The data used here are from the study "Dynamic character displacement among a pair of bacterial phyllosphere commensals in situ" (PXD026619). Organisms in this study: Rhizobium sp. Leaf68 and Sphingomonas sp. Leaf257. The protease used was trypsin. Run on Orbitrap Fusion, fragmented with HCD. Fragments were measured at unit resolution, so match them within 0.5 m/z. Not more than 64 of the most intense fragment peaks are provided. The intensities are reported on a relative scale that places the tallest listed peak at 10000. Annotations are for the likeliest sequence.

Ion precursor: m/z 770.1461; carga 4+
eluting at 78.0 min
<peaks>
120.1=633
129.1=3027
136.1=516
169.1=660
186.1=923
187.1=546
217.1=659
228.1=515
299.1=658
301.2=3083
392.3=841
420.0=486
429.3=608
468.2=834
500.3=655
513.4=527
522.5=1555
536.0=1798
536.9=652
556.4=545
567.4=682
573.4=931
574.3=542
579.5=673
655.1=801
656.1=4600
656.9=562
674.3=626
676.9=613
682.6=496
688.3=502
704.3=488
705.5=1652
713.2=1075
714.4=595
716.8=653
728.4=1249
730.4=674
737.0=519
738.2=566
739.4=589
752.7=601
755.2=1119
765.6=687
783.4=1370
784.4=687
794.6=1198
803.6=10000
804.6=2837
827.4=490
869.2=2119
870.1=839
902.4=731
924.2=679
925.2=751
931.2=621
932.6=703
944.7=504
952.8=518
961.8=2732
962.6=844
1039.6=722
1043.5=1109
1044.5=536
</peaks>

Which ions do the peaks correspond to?
  129.1 y1-18
  186.1 y2-18
  217.1 b2
  301.2 y3
  392.3 b8^2
  429.3 y4
  522.5 b10^2
  536.0 y15^3
  705.5 y13^2
  737.0 b14^2
  755.2 y14^2
  783.4 b8
  784.4 b8 13C
  794.6 y15-18^2
  803.6 y15^2
  869.2 y16^2
  902.4 y8
  961.8 y18^2 or b19-18^2
  1039.6 y9
  1043.5 b10
  1044.5 b10 13C

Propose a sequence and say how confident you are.
TDVKPGNAMELGQMPVGTIVHNVEMKPGK
Confidence in the match: 99%
Lower-ranked matches: none in contention

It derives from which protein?
50S ribosomal protein L2 (rplB, A0ABU5LVA3, Sphingomonas sanguinis), residues 127 to 155 (shared; other genes: 1).